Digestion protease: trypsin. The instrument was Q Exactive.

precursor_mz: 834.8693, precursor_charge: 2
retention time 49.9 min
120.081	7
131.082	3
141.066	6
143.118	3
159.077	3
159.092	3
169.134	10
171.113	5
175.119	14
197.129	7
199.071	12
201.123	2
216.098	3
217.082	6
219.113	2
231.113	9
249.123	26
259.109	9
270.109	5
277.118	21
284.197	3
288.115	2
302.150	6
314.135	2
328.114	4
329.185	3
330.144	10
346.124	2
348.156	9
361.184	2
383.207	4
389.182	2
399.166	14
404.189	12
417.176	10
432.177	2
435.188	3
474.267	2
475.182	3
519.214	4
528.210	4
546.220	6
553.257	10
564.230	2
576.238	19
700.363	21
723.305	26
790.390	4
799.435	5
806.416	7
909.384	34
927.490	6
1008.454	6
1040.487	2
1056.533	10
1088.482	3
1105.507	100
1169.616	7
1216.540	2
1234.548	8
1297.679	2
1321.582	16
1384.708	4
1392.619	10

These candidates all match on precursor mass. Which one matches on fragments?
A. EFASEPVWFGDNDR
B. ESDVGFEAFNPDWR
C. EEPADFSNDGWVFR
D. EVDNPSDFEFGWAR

The answer is A. Matches among the b and y ions: 16 for A, 2 for B, 1 for C and 1 for D.

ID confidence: firm
Explained peaks:
175.119 y1
404.189 y3
519.214 y4
576.238 y5
723.305 y6
909.384 y7
1008.454 y8
1105.507 y9
553.257 y9^2+
1234.548 y10
1321.582 y11
1392.619 y12
277.118 b2
348.156 b3
435.188 b4
564.230 b5
1088.482 y9-NH3
1216.540 y10-H2O
259.109 b2-H2O
330.144 b3-H2O
417.176 b4-H2O
546.220 b5-H2O
249.123 a2
131.082 AS-CO internal
141.066 AS-H2O internal
159.077 AS internal
169.134 PV-CO internal
197.129 PV internal
199.071 SE-H2O internal
217.082 SE internal
219.113 FA internal
270.109 ASE-H2O internal
288.115 ASE internal
314.135 SEP internal
383.207 PVW internal
120.081 imm. F
159.092 imm. W
Apparently also in the isolation window: AVISQLEQVPELGER/2 at m/z 834.45, with b2 171.113, b3 284.197, y3 361.184, y4 474.267, y6 700.363, y7 799.435, y8 927.490, y9 1056.533, y10 1169.616, y11 1297.679, y12 1384.708